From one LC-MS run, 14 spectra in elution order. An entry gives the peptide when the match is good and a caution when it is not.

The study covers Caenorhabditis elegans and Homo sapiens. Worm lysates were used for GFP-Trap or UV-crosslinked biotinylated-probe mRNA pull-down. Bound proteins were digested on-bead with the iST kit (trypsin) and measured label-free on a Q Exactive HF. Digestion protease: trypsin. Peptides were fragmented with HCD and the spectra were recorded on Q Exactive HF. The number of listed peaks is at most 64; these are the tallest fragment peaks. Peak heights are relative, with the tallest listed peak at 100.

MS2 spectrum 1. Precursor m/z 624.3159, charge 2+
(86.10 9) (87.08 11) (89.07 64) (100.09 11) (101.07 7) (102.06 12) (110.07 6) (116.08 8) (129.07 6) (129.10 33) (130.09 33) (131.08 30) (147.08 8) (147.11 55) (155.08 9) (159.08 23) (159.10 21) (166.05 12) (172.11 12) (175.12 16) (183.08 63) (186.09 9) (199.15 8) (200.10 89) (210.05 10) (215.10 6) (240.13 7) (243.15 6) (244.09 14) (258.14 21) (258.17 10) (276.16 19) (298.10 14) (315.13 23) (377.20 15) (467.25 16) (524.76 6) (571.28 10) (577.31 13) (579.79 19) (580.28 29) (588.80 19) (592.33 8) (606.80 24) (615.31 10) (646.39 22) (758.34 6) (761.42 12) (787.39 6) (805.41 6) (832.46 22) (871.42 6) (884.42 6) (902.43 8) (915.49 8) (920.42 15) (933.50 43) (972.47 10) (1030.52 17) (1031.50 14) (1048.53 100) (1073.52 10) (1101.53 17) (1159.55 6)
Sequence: AQDTADRLTEK
How sure: near certain, 99%
Formula: C50H86N16O21; Intensity explained: 68%; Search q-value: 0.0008; From protein: Paramyosin (unc-15, P10567); Position in protein: 792-802
Annotated peaks: Imm-L/I = 86.10, Imm-Q = 101.07, Imm-E = 102.06, y1-H2O = 129.10, y1-NH3 = 130.09, y1 = 147.11, a2 = 172.11, b2-NH3 = 183.08, b2 = 200.10, int. QD = 244.09, y2-H2O = 258.14, y2 = 276.16, b3-NH3 = 298.10, b3 = 315.13, y3 = 377.20, y8²⁺ = 467.25, y9²⁺ = 524.76, y10-H2O²⁺ = 579.79, y10-NH3²⁺ = 580.28, y10²⁺ = 588.80, parent-H2O²⁺ = 615.31, y5 = 646.39, b7 = 758.34, y6 = 761.42, y7 = 832.46, b8 = 871.42, y8-H2O = 915.49, y8 = 933.50, b9 = 972.47, y9-H2O = 1030.52, y9-NH3 = 1031.50, y9 = 1048.53, a10 = 1073.52, b10 = 1101.53

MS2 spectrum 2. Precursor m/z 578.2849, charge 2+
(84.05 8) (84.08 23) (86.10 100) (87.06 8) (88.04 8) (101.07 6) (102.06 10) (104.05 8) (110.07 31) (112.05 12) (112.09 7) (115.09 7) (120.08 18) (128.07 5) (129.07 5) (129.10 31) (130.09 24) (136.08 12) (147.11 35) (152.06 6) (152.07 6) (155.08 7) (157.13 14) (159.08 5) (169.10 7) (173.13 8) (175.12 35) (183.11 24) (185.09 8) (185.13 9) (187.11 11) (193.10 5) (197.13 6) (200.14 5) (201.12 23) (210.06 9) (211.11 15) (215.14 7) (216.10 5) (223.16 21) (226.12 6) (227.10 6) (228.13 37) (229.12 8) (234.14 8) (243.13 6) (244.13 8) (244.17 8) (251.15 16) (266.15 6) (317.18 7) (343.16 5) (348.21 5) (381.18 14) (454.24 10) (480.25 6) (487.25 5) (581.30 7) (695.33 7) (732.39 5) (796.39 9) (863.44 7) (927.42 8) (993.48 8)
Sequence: LNMTNTVM[+15.9949]SK selected as M+1
How sure: near certain, 99%
Formula: C46H83N13O17S2; Intensity explained: 44%; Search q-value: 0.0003; From protein: glutamate--tRNA ligase (ears-1, Q23315); Position in protein: 422-431
Annotated peaks: Imm-K-NH3 = 84.08, Imm-L/I = 86.10, Imm-N = 87.06, Imm-M = 104.05, y1-H2O = 129.10, y1-NH3 = 130.09, y1 = 147.11, a2 = 200.14, b2-NH3 = 211.11, b2 = 228.13, y2 = 234.14, y3-CH4SO = 317.18, y3 = 381.18, y4 = 480.25, y5 = 581.30, y6 = 695.33, y7-CH4SO = 732.39, y7 = 796.39, y8 = 927.42

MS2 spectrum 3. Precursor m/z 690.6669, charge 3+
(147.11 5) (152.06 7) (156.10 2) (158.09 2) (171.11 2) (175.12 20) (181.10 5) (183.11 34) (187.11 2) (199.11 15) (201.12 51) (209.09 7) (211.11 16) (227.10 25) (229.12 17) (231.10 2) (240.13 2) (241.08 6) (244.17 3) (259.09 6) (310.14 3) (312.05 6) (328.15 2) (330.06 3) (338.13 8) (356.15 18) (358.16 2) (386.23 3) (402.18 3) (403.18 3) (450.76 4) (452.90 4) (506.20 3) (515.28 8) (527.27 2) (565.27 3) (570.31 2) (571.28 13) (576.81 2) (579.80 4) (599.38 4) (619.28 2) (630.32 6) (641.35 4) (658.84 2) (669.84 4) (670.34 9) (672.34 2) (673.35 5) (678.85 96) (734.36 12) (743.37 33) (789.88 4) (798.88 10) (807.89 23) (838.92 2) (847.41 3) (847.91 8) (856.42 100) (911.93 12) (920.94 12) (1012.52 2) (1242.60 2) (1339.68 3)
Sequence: EVEPEEPTEEELAQQRR selected as M+1
How sure: near certain, 99%
Formula: C85H137N25O35; Intensity explained: 84%; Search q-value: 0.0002; From protein: Uncharacterized protein F54F2.9 (F54F2.9, P34454); Position in protein: 215-231
Annotated peaks: y1-NH3 = 158.09, int. PT-CO = 171.11, y1 = 175.12, int. PT-H2O = 181.10, int. PT = 199.11, a2 = 201.12, int. EP-H2O = 209.09, b2-H2O = 211.11, int. EP = 227.10, b2 = 229.12, int. TE = 231.10, int. EE-H2O = 241.08, int. EE = 259.09, int. EPT-H2O = 310.14, int. EPT = 328.15, int. EPE-H2O = 338.13, int. EPE = 356.15, b3 = 358.16, y6²⁺ = 386.23, y7²⁺ = 450.76, y8²⁺ = 515.28, y4-NH3 = 570.31, y9-NH3²⁺ = 571.28, y9²⁺ = 579.80, y10²⁺ = 630.32, y5-NH3 = 641.35, y11-H2O²⁺ = 669.84, y11-NH3²⁺ = 670.34, y11²⁺ = 678.85, y12-H2O²⁺ = 734.36, y12²⁺ = 743.37, y13-H2O²⁺ = 798.88, y13²⁺ = 807.89, y14-H2O²⁺ = 847.41, y14-NH3²⁺ = 847.91, y14²⁺ = 856.42, y15-H2O²⁺ = 911.93, y15²⁺ = 920.94, y8-NH3 = 1012.52, y10-NH3 = 1242.60

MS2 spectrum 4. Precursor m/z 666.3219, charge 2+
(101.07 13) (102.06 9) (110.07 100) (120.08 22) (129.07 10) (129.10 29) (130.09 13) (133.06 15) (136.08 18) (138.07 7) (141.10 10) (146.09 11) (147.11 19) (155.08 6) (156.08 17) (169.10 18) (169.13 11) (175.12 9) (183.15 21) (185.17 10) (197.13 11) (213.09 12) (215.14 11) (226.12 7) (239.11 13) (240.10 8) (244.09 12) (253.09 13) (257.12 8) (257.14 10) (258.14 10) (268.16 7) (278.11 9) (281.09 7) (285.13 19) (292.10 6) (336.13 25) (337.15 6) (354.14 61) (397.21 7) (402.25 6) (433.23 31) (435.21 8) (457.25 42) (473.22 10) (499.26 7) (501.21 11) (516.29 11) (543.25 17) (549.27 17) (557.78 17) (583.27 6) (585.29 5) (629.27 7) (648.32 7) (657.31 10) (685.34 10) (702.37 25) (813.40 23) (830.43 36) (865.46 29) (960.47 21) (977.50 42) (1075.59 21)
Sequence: TDHFQWNRIN selected as M+1
How sure: near certain, 99%
Formula: C59H83N19O17; Intensity explained: 53%; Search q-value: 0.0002; From protein: NADH dehydrogenase [ubiquinone] iron-sulfur protein 5 (nduf-5, Q9N3D9); Position in protein: 112-121
Annotated peaks: Imm-Q = 101.07, Imm-H = 110.07, Imm-F = 120.08, y1 = 133.06, int. DH = 253.09, int. HF-CO = 257.14, int. HF = 285.13, b3-H2O = 336.13, b3 = 354.14, y3 = 402.25, a4 = 473.22, y4-NH3 = 499.26, b4 = 501.21, y4 = 516.29, b8²⁺ = 543.25, y8-NH3²⁺ = 549.27, y8²⁺ = 557.78, int. QWNR = 585.29, b5 = 629.27, parent-NH3²⁺ = 657.31, y5-NH3 = 685.34, y5 = 702.37, y6-NH3 = 813.40, y6 = 830.43, y7-NH3 = 960.47, y7 = 977.50

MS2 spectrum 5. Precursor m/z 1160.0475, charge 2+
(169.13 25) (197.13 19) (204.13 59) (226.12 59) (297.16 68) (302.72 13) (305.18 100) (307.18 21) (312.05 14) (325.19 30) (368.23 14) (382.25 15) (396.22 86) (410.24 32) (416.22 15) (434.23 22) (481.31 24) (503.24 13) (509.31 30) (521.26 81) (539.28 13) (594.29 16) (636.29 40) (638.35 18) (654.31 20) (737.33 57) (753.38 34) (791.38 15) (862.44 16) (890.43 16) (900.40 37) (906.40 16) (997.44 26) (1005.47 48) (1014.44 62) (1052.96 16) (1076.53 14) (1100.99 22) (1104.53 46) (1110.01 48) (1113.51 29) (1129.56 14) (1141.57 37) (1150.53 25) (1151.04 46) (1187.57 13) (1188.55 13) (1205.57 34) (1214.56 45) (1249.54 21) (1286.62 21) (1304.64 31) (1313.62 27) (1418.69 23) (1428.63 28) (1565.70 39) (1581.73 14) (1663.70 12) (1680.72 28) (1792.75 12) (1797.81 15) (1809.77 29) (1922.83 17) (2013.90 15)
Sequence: VPQAIEDHDVTVNYTDSETGK selected as M+1
How sure: near certain, 99%
Formula: C98H152N26O39; Intensity explained: 92%; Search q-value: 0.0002; From protein: Translocon-associated protein subunit beta (CELE_K08F4.3, Q21352); Position in protein: 97-117
Annotated peaks: a2 = 169.13, b2 = 197.13, y2 = 204.13, int. PQ = 226.12, int. PQA = 297.16, y3 = 305.18, b3-H2O = 307.18, b3 = 325.19, a4 = 368.23, b4 = 396.22, int. PQAI = 410.24, y4-H2O = 416.22, y4 = 434.23, a5 = 481.31, y5-H2O = 503.24, b5 = 509.31, y5 = 521.26, int. PQAIE = 539.28, b11-H2O²⁺ = 594.29, y6 = 636.29, b6 = 638.35, int. PQAIED = 654.31, y7 = 737.33, b7 = 753.38, b14²⁺ = 791.38, a8 = 862.44, b8 = 890.43, y8 = 900.40, y18²⁺ = 997.44, b9 = 1005.47, y9 = 1014.44, y19-NH3²⁺ = 1052.96, y20-H2O²⁺ = 1100.99, b10 = 1104.53, y20²⁺ = 1110.01, y10 = 1113.51, parent-H2O²⁺ = 1150.53, parent-NH3²⁺ = 1151.04, b11-H2O = 1187.57, b11-NH3 = 1188.55, b11 = 1205.57, y11 = 1214.56, b12-H2O = 1286.62, b12 = 1304.64, y12 = 1313.62, b13 = 1418.69, y13 = 1428.63, y14 = 1565.70, b14 = 1581.73, y15-NH3 = 1663.70, y15 = 1680.72, y16-NH3 = 1792.75, b16 = 1797.81, y16 = 1809.77, y17 = 1922.83, b18 = 2013.90

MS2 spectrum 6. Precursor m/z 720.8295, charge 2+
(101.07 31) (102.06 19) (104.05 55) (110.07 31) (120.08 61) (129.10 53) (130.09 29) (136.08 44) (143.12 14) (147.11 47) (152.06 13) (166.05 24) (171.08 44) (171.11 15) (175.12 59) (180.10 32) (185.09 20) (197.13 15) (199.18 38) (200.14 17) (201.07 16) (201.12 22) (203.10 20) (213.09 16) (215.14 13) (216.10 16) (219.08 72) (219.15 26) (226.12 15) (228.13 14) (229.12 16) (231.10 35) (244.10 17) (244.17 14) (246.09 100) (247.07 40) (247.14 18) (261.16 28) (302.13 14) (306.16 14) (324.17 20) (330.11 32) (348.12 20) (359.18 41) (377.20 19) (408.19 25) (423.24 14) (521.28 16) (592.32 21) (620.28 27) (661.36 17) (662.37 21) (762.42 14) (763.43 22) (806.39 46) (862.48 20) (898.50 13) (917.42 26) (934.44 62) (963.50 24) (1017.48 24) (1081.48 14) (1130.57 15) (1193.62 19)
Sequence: MNLM[+15.9949]QSVNEAMR selected as M+1
How sure: near certain, 99%
Formula: C56H98N18O20S3; Intensity explained: 30%; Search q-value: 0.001; From protein: 2-oxoisovalerate dehydrogenase subunit beta, mitochondrial (bckd-1b, Q93619); Position in protein: 45-56
Annotated peaks: Imm-Q = 101.07, Imm-E = 102.06, Imm-M = 104.05, y1 = 175.12, b2 = 246.09, y2 = 306.16, b3 = 359.18, y3 = 377.20, y5 = 620.28, y7 = 806.39, y8-NH3 = 917.42, y8 = 934.44, y9-CH4SO = 1017.48, y9 = 1081.48

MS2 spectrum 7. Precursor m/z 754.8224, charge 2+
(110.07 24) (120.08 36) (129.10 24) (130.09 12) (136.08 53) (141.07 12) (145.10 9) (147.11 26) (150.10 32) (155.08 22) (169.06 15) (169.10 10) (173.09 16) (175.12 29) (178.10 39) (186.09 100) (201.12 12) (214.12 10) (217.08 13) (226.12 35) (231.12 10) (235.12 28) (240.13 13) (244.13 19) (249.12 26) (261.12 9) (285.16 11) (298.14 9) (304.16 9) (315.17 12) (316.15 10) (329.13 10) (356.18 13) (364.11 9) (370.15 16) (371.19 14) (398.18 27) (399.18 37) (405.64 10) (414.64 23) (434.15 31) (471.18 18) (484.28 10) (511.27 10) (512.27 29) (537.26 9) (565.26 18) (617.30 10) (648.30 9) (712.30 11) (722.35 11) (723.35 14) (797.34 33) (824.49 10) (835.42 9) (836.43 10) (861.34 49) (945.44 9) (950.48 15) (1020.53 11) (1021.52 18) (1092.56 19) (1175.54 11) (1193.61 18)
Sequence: ANVDTFPAC[+57.0215]VHM[+15.9949]M
How sure: toss-up, 45%
Annotated peaks: Imm-H = 110.07, Imm-F = 120.08, b2-NH3 = 169.06, b2 = 186.09, b3 = 285.16, int. VDT-H2O = 298.14, int. VDT = 316.15, int. PAC[+57.0215] = 329.13, y3 = 434.15, int. PAC[+57.0215]VH = 565.26, b6 = 648.30, y7-CH4SO = 797.34, y7 = 861.34

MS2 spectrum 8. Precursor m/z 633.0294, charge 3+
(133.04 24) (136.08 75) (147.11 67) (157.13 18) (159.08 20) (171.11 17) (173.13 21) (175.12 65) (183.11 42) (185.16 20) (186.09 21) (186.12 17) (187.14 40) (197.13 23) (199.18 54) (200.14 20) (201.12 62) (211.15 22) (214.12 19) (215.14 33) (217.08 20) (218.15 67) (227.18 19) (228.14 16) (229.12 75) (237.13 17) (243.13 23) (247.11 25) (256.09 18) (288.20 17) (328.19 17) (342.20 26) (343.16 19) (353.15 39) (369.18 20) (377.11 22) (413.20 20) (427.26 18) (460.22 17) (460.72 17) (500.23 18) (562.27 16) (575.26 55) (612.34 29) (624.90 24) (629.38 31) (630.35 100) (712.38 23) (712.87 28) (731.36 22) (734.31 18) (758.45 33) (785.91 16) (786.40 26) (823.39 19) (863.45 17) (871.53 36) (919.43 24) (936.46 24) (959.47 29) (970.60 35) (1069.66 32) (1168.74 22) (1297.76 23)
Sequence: LN[+0.9840]SANVEVVVIKPTVDAK
How sure: very likely, 90%
Close rivals: LNSAN[+0.9840]VEVVVIKPTVDAK [long shot, 5%]
Too few site-determining ions to place the modification firmly.
Formula: C84H145N21O28; Intensity explained: 37%; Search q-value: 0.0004; From protein: Proteasome subunit alpha type-5 (pas-5, Q95008); Position in protein: 209-226
Annotated peaks, assuming the first: y1 = 147.11, y2-H2O = 200.14, a2 = 201.12, y2 = 218.15, b2 = 229.12, int. VEV = 328.19, int. NVE = 343.16, b4-H2O = 369.18, int. PTVD = 413.20, y8-H2O²⁺ = 427.26, y6-H2O = 612.34, y6 = 630.35, y7 = 758.45, y8 = 871.53, y9 = 970.60, y10 = 1069.66, y11 = 1168.74, y12 = 1297.76

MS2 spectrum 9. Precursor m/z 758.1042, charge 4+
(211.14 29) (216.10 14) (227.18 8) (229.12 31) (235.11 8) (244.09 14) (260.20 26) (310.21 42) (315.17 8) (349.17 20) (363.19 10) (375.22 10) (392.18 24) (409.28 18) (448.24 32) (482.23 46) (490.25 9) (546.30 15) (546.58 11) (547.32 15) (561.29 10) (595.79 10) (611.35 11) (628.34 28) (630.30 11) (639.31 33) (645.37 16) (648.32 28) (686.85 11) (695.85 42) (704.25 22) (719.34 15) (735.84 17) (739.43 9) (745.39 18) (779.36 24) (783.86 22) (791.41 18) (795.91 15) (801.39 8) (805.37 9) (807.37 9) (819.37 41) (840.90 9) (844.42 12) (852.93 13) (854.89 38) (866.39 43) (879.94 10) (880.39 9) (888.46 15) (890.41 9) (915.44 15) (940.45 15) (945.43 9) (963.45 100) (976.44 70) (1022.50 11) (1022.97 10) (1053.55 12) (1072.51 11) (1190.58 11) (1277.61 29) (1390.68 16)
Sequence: KVC[+57.0215]VFGDQ[+0.9840]HHLDEAAAGDIPSMSADDLK selected as M+2
How sure: very likely, 90%
Formula: C128H199N35O46S2; Intensity explained: 46%
Annotated peaks: b2-NH3 = 211.14, int. LD = 229.12, int. AGD = 244.09, y2 = 260.20, y3 = 375.22, y9²⁺ = 482.23, y4 = 490.25, b14³⁺ = 546.58, y5 = 561.29, y6 = 648.32, b12²⁺ = 719.34, y7 = 779.36, b13²⁺ = 783.86, b14²⁺ = 819.37, b15²⁺ = 854.89, y8 = 866.39, b16²⁺ = 890.41, y9-H2O = 945.43, y9 = 963.45, b18²⁺ = 976.44

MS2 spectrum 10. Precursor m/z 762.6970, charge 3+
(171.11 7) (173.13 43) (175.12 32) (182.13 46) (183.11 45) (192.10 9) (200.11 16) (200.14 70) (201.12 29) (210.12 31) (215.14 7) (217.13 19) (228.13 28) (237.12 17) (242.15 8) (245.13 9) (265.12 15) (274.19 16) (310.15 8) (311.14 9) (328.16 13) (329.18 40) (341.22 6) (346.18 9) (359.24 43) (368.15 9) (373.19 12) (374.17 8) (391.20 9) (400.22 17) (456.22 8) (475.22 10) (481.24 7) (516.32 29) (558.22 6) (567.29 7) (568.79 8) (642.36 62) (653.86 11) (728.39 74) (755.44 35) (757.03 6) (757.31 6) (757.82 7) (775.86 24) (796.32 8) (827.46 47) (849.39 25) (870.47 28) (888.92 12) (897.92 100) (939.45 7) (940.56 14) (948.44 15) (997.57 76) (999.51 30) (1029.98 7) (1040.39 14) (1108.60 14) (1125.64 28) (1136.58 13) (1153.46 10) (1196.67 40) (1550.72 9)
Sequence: QVYTPFTD[-18.0106]DTHEDLPADIAR
How sure: toss-up, 40%
Close rivals: QVYTPFTDD[-18.0106]THEDLPADIAR [toss-up, 40%]
Too few site-determining ions to place the modification firmly.
From protein: Calponin-like protein OV9M (clik-1, Q23050); Position in protein: 348-367
Annotated peaks, assuming the first: y1 = 175.12, a2 = 200.14, b2-H2O = 210.12, int. PF-CO = 217.13, b2 = 228.13, int. YT-CO = 237.12, int. PF = 245.13, int. YT = 265.12, int. TPF = 346.18, y3 = 359.24, int. THE = 368.15, b3-H2O = 373.19, b3-NH3 = 374.17, b3 = 391.20, b4-NH3 = 475.22, y10²⁺ = 568.79, y6 = 642.36, y7 = 755.44, parent-NH3³⁺ = 757.03, y14²⁺ = 775.86, y15²⁺ = 849.39, y8 = 870.47, y16-H2O²⁺ = 888.92, y16²⁺ = 897.92, y17²⁺ = 948.44, y9 = 999.51, y18²⁺ = 1029.98, y10 = 1136.58, y14 = 1550.72

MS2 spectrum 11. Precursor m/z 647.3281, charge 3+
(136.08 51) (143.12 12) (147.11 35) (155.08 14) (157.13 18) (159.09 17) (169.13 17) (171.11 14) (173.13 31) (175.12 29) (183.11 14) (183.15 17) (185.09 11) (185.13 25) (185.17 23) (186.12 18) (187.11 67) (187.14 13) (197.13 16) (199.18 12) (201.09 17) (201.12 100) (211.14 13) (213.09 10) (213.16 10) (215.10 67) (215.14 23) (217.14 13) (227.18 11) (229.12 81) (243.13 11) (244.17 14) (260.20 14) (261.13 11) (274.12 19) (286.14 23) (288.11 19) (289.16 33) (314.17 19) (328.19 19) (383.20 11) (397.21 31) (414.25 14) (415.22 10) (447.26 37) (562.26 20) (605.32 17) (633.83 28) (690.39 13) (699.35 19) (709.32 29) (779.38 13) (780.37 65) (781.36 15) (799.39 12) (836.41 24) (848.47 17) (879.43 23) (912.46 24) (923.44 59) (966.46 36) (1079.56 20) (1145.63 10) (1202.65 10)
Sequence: VELAEMGPSISFEVM[+15.9949]RK selected as M+1
How sure: likely, 80%
Annotated peaks: y1 = 147.11, a2 = 201.12, b2 = 229.12, int. ELA = 314.17, y10²⁺ = 605.32, y11²⁺ = 633.83, y12²⁺ = 699.35, y14²⁺ = 799.39, y7-CH4SO = 848.47, y7 = 912.46, y10-CH4SO = 1145.63, y11-CH4SO = 1202.65

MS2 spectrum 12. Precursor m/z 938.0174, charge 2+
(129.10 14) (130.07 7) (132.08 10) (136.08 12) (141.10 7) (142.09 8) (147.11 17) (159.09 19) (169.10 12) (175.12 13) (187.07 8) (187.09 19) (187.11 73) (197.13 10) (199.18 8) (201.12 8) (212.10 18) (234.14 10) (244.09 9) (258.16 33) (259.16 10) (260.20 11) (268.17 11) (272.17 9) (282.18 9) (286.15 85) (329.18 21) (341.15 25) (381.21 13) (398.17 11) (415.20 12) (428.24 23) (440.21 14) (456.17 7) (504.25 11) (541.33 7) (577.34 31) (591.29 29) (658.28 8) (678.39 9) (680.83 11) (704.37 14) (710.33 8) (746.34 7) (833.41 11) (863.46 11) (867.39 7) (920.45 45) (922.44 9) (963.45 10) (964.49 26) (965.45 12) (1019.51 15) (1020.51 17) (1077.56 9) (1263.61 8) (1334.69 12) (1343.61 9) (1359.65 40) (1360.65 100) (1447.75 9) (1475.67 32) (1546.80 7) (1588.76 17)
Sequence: AAK[+58.0055]VLEQLTGQTPVFSK
How sure: toss-up, 40%
Annotated peaks: y1-H2O = 129.10, y1 = 147.11, y2 = 234.14, b3 = 329.18, y3 = 381.21, b4 = 428.24, b5 = 541.33, y5 = 577.34, y6 = 678.39, y8 = 863.46, y12 = 1334.69

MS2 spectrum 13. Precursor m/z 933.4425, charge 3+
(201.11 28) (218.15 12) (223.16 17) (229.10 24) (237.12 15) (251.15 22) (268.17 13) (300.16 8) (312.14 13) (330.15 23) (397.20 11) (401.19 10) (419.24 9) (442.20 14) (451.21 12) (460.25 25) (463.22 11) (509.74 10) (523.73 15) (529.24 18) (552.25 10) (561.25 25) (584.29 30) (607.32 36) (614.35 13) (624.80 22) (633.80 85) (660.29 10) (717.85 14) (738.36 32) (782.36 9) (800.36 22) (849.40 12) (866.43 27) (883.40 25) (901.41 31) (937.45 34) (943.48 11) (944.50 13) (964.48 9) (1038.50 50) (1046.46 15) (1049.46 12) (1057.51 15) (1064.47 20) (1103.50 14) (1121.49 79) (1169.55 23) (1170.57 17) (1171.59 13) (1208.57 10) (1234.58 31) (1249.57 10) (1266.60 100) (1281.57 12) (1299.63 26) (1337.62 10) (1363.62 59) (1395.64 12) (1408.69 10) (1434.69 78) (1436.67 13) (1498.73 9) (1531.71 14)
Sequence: HISVM[+15.9949]SETYGLEPAPMTAQMFGNAAK selected as M+1
How sure: near certain, 99%
Formula: C121H189N31O39S3; Intensity explained: 84%; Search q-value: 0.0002; From protein: Non-specific lipid-transfer protein-like 2 (daf-22, G5EDP2); Position in protein: 139-164
Annotated peaks: int. PM-CO = 201.11, y2 = 218.15, a2 = 223.16, int. PM = 229.10, b2 = 251.15, int. GLE = 300.16, int. PMT-H2O = 312.14, int. PMT = 330.15, int. APMT = 401.19, b4-H2O = 419.24, b8-H2O²⁺ = 442.20, b8²⁺ = 451.21, y5 = 460.25, int. YGLE = 463.22, b9-H2O²⁺ = 523.73, int. PMTAQ = 529.24, b10-H2O²⁺ = 552.25, b10²⁺ = 561.25, b5 = 584.29, y6 = 607.32, y12-H2O²⁺ = 624.80, y12²⁺ = 633.80, int. PMTAQM = 660.29, y14²⁺ = 717.85, y7 = 738.36, b7 = 800.36, y8-NH3 = 849.40, y8 = 866.43, b8-H2O = 883.40, b8 = 901.41, y9 = 937.45, y10 = 1038.50, b9-H2O = 1046.46, b9 = 1064.47, b10-H2O = 1103.50, b10 = 1121.49, y11 = 1169.55, b11 = 1234.58, y12-NH3 = 1249.57, y12 = 1266.60, b24-H2O²⁺ = 1281.57, b12-CH4SO = 1299.63, b12 = 1363.62, y14 = 1434.69, b14 = 1531.71

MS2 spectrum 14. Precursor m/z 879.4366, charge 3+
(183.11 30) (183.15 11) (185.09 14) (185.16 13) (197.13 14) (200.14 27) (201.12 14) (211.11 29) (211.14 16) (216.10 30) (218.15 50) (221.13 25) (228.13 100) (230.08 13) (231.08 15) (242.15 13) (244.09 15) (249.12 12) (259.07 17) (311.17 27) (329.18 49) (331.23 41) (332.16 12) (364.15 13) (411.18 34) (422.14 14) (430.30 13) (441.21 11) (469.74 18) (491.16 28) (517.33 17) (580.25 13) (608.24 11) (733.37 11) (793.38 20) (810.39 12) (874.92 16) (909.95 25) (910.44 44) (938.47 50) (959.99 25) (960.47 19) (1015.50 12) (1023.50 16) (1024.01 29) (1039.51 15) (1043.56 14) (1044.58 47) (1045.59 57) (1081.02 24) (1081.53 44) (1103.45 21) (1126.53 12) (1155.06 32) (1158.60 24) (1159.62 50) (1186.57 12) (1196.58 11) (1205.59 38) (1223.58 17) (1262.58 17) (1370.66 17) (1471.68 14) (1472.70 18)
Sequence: no confident match